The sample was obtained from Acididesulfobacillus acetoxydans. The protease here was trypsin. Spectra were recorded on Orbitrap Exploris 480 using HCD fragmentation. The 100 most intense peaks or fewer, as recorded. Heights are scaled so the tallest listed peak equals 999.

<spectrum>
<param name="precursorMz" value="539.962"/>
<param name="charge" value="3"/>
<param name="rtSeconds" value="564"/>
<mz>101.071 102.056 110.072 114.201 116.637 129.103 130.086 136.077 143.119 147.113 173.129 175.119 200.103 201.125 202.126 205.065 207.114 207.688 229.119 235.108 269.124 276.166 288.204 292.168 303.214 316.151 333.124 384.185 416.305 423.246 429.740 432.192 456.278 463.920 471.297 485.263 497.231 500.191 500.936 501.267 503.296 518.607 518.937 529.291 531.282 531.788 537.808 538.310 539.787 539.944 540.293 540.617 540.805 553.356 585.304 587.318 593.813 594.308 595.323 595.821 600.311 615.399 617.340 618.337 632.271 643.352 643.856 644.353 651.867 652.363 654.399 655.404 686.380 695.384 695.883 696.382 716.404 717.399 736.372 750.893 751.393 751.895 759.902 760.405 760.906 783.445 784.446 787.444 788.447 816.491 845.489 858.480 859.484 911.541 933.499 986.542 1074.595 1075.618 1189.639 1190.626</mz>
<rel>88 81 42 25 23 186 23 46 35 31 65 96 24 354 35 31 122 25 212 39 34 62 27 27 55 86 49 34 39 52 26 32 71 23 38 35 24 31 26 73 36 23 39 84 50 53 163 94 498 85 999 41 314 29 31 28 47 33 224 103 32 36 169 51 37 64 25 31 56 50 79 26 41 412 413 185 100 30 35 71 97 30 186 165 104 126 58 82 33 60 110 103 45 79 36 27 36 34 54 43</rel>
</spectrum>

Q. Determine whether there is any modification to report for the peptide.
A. Modifications to report: none.

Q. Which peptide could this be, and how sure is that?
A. VESIDYKETHKLR 0.99

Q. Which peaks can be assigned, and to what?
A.
- 175.119: y(1)+
- 288.204: y(2)+
- 416.305: y(3)+
- 553.356: y(4)+
- 654.399: y(5)+
- 783.445: y(6)+
- 911.541: y(7)+
- 456.278: y(7)++
- 1074.595: y(8)+
- 537.808: y(8)++
- 1189.639: y(9)+
- 595.323: y(9)++
- 651.867: y(10)++
- 695.384: y(11)++
- 463.920: y(11)+++
- 759.902: y(12)++
- 229.119: b(2)+
- 316.151: b(3)+
- 529.291: y(8)-NH3++
- 643.352: y(10)-NH3++
- 686.380: y(11)-H2O++
- 750.893: y(12)-H2O++
- 751.393: y(12)-NH3++
- 201.125: a(2)+
- 292.168: int YK
- 102.056: E immonium
- 110.072: H immonium
- 136.077: Y immonium
- 202.126: a(2)+ 13C
- 538.310: y(8)++ 13C
- 595.821: y(9)++ 13C
- 643.856: y(10)-NH3++ 13C
- 644.353: y(10)-NH3++ 13C2
- 652.363: y(10)++ 13C
- 655.404: y(5)+ 13C
- 695.883: y(11)++ 13C
- 696.382: y(11)++ 13C2
- 751.895: y(12)-NH3++ 13C
- 760.405: y(12)++ 13C
- 760.906: y(12)++ 13C2
- 784.446: y(6)+ 13C
Apparently also in the isolation window: M[Oxidation]GQVEAQAAVNAEKR (3+), giving b(2)+ 205.065, y(2)+ 303.214, b(3)+ 333.124, b(4)+ 432.192, y(4)+ 503.296, y(5)+ 617.340, b(6)+ 632.271, y(6)+ 716.404, y(7)+ 787.444, y(8)+ 858.480, y(9)+ 986.542